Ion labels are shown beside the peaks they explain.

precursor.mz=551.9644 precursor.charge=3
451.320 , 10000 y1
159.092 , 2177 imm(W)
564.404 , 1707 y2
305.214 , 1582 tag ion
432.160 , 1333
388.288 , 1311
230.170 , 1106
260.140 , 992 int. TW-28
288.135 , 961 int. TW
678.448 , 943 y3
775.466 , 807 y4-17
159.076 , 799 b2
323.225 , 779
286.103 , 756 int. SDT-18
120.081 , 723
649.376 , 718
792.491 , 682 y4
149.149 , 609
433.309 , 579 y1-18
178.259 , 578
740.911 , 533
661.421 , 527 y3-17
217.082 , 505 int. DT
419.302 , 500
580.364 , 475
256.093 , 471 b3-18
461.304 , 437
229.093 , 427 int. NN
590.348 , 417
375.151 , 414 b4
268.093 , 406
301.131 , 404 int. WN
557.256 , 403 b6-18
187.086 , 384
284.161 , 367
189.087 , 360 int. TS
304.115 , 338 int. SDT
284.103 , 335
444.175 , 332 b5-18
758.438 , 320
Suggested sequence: ASDTSITWNNLK[TMTpro], 99%
Elemental formula: C66[13C]7H117N17[15N]2O24; Theoretical neutral mass: 1652.8694 Da; Error: +1.2 ppm; Intensity explained: 70%; Bond coverage: 6 of 11; Residues the ladder does not order: A1-S2, D3-T4, S5-W8

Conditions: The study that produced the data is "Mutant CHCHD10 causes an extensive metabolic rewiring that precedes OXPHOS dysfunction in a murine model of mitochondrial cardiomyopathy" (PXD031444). The specimen is from Mus musculus. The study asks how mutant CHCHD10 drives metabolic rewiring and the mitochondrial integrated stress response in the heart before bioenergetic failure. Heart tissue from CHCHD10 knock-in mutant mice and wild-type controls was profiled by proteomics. enzyme=trypsin. Instrument and fragmentation method: Orbitrap Fusion Lumos, HCD.